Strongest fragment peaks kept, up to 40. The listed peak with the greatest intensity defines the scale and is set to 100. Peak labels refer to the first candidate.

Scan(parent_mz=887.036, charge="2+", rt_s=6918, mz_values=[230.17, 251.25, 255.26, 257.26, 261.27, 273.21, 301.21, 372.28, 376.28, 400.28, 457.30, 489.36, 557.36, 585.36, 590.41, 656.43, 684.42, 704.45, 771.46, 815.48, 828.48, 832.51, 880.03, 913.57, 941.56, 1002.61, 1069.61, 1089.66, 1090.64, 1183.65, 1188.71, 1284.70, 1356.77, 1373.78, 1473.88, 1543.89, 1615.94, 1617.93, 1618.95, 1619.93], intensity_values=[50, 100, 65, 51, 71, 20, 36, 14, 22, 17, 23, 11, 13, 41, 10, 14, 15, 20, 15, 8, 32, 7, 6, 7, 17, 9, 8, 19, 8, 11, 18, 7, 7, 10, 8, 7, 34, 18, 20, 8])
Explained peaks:
ion	m/z
intact tag	230.17
a(1)	273.21
b(1)	301.21
a(2)	372.28
y(1)	376.28
b(2)	400.28
b(3)	457.30
y(2)	489.36
a(4)	557.36
b(4)	585.36
y(3)	590.41
a(5)	656.43
b(5)	684.42
y(4)	704.45
b(6)	771.46
y(5)-NH3	815.48
b(7)	828.48
y(5)	832.51
a(8)	913.57
b(8)	941.56
y(7)	1002.61
b(9)	1069.61
y(8)	1089.66
b(10)	1183.65
y(9)	1188.71
b(11)	1284.70
y(11)-NH3	1356.77
y(11)	1373.78
Assignment: (tmt)-AVGQVSGLQNTLK(tmt), very high, 99%
Modifications: a TMT 6/10/11-plex tag on the N-terminus and a TMT 6/10/11-plex tag on K13; Matched intensity: 55%; Backbone bonds with an ion: 12 of 12; Protein match: Sperm-associated antigen 16 protein (MGAL_10B035257, A0A8B6CBF6); Residues whose order the peaks leave open: none

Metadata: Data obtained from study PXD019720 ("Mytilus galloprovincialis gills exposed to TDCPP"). The biological source of the sample is Mytilus galloprovincialis. Sample conditions: run type: fraction series; material: gills; mixed conditions: control, solvent control (acetone) and TDCPP 10 µg/L at 7 and 28 days; extract: high pH reversed-phase peptide fraction; fraction: fraction 7. The protease used was trypsin. Acquisition was done on LTQ Orbitrap Elite.